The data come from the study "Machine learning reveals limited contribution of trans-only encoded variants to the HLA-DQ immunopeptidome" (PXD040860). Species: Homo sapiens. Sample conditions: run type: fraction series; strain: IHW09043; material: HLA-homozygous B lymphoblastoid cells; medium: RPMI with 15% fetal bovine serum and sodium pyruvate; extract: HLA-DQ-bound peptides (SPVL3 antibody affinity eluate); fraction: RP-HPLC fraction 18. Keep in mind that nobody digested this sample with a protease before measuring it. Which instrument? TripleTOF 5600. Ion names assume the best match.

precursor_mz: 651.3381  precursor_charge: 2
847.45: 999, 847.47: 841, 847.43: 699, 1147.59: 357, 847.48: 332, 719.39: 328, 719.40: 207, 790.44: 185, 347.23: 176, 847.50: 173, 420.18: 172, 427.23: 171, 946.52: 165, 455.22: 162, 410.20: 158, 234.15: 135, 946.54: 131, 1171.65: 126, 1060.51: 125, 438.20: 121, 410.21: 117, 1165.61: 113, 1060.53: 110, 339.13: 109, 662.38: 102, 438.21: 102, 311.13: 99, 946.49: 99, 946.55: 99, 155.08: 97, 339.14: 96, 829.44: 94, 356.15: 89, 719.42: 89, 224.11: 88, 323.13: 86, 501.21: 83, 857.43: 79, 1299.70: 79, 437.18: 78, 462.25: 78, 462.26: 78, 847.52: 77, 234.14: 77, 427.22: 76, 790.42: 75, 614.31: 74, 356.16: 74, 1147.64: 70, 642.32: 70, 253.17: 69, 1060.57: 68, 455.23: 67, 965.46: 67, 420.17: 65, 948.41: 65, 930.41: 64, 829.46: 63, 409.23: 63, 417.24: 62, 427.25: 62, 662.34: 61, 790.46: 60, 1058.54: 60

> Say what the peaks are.
234.15 [y2 +SK], 347.23 [y3 +I], 462.25 [y4 +D], 662.38 [y6 +SL], 719.39 [y7 +G], 790.44 [y8 +A], 847.45 [y9 +G], 946.52 [y10 +V], 1060.57 [y11 +N], 1147.59 [y12 +S], 155.08 [b2 +GP], 356.16 [b4 +SN], 455.22 [b5 +V], 829.44 [y9-H2O], 614.31 [y13-NH3^2], 224.11 [b3-H2O], 339.13 [b4-NH3], 438.20 [b5-NH3], 427.23 [a5], 642.32 [parent-H2O^2]

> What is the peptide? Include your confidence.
{"GPSNVGAGSLDISK": "almost certain"}

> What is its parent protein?
Proline-rich transmembrane protein 3 (PRRT3, Q5FWE3), residues 739 to 752.

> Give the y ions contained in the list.
y2, y3, y4, y6, y7, y8, y9, y10, y11 and y12.

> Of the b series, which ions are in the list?
b2, b4 and b5.